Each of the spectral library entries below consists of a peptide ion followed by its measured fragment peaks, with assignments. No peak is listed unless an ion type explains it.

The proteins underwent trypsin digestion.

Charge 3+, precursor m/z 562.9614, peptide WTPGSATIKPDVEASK
159.09 35 imm W
234.15 14 y2
305.18 9 y3
463.24 14 b9-NH3 2+
544.30 12 y10 2+
745.37 61 y7
873.47 24 y8
986.55 12 y9
1087.61 11 y10
1245.67 10 y12
1302.69 25 y13
1381.72 18 y14-H2O
1399.75 100 y14
1500.78 10 y15
Probability: 99%

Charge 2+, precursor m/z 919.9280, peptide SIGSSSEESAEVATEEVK
145.06 6 GS internal
173.13 100 a2
199.07 5 SE-H2O internal
201.12 40 b2
217.08 6 SE internal
246.18 14 y2
258.14 24 b3
360.14 5 TEE internal
375.22 10 y3
414.20 9 b5-H2O
433.15 4 SSEE internal
504.27 15 y4
605.31 37 y5
630.27 5 b7-H2O
676.35 68 y6
759.31 6 b8-H2O
775.42 41 y7
886.45 7 y8-H2O
904.46 50 y8
975.50 47 y9
1062.53 94 y10
1173.56 13 y11-H2O
1191.58 76 y11
1302.61 8 y12-H2O
1320.62 38 y12
1389.65 5 y13-H2O
1407.65 50 y13
1476.67 4 y14-H2O
1494.68 34 y14
1581.70 8 y15
1620.73 6 y16-H2O
1638.73 29 y16
Probability: 99%